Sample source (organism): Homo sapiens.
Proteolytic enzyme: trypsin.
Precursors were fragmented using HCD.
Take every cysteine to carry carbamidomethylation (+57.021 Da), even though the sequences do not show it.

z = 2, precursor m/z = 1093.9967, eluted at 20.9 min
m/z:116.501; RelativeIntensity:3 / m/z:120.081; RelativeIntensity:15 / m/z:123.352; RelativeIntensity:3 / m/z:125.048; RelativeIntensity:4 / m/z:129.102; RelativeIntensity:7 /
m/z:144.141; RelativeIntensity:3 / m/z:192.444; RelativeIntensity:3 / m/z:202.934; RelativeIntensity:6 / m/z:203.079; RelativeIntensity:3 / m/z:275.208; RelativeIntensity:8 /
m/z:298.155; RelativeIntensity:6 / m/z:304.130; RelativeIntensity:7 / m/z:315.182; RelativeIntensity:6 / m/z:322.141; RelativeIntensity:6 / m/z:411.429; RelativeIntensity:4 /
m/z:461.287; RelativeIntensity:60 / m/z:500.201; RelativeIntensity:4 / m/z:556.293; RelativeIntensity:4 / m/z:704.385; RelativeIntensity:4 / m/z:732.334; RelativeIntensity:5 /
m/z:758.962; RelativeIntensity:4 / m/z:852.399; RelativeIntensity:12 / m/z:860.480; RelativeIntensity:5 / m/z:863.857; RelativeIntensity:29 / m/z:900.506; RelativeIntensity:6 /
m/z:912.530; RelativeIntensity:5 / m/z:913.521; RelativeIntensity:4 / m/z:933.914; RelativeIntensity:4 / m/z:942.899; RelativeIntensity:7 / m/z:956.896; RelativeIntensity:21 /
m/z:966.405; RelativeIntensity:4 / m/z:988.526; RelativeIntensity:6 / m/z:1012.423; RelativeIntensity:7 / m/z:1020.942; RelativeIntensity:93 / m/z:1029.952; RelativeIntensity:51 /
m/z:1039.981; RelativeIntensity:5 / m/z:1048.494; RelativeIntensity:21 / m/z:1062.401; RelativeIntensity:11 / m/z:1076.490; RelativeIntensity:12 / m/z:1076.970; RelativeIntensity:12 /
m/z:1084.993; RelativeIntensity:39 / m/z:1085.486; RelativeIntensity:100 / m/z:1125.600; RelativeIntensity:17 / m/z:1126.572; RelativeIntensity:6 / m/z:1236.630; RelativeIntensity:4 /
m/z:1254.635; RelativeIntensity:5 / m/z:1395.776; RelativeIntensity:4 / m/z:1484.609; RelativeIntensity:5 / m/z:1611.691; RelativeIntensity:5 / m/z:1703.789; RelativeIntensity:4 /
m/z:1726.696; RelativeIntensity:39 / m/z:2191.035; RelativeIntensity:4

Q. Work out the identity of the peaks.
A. 120.081 [immonium F], 129.102 [y1-H2O], 275.208 [y2], 304.130 [b3-H2O], 315.182 [WK internal], 322.141 [b3], 461.287 [y3], 704.385 [y5], 860.480 [y6], 863.857 [b13++], 956.896 [b14++], 988.526 [y7], 1012.423 [b15-NH3++], 1020.942 [b15++], 1062.401 [b8], 1084.993 [prec-H2O++], 1085.486 [prec-NH3++], 1125.600 [y8], 1236.630 [y9-H2O], 1254.635 [y9], 1611.691 [b12], 1726.696 [b13]

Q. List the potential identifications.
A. SSFYCCKEHQRQDWKK (very strong, 99%)

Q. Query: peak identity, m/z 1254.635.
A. For m/z 1254.635, the assignment is y9: the last 9 residues (EHQRQDWKK), charge 1+.

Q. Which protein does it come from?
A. Egl nine homolog 1 (EGLN1, Q9GZT9), residues 38 to 53.

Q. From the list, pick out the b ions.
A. b3, b8, b12, b13, b14 and b15.

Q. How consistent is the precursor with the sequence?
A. The calculated m/z equals 1093.9966; accordingly, the error equals +0.1 ppm.